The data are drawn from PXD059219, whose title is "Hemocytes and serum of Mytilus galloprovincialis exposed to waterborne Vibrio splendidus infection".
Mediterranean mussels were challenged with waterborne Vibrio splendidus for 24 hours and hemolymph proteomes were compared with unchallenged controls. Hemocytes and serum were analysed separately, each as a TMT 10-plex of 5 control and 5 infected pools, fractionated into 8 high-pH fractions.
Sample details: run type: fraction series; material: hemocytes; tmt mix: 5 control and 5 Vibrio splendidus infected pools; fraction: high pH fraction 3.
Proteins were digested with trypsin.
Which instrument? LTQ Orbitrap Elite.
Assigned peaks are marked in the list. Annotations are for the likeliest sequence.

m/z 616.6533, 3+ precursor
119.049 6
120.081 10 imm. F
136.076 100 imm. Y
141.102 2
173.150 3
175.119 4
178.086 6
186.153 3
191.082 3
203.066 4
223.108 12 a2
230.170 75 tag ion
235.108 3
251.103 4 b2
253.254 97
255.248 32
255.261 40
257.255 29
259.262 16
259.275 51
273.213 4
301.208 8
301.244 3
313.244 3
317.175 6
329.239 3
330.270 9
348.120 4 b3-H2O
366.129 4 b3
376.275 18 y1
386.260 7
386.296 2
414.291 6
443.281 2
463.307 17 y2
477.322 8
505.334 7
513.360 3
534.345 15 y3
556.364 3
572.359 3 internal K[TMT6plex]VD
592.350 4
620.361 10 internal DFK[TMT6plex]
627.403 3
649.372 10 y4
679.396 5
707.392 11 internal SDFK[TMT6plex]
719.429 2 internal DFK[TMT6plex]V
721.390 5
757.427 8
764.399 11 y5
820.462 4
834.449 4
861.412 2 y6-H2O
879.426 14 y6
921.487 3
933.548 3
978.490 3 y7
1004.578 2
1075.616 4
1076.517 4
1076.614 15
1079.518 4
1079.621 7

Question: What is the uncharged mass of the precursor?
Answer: 1846.938 Da, which is the difference m/z − 1.00728 multiplied by 3.

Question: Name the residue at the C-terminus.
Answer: Lysine (K).

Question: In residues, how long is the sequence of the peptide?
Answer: 12 residues in total.

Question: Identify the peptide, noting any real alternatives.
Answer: YSDFK[TMT6plex]VDDDASK[TMT6plex] (0.99)